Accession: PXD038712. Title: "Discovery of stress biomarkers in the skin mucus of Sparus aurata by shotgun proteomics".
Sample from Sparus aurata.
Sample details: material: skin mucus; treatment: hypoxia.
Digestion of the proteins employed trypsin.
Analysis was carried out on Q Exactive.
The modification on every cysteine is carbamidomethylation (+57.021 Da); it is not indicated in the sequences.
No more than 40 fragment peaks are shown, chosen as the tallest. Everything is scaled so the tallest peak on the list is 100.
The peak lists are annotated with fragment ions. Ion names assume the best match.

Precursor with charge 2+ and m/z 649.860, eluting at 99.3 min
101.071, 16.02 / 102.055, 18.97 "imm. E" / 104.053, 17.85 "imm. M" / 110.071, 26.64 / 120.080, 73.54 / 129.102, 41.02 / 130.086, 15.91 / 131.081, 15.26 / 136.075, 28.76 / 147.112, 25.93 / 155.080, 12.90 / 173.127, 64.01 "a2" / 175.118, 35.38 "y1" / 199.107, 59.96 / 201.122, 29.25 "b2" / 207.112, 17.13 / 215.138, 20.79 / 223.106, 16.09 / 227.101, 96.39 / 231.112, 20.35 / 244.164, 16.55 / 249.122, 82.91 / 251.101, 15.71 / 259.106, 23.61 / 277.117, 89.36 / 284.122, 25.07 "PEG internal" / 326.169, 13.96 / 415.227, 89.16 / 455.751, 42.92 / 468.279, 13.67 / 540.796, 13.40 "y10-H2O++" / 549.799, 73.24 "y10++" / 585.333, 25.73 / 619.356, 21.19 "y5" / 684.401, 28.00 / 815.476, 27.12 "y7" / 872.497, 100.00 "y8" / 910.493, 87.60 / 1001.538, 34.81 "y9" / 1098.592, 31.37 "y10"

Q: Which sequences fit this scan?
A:
* SLPEGPVTVMIR - very strong, 99%

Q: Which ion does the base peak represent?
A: You are looking at y8 at m/z 872.497, which corresponds to the last 8 residues (GPVTVMIR), charge 1+.

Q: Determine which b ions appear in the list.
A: b2.

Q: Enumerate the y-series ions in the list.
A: y1, y5, y7, y8, y9 and y10.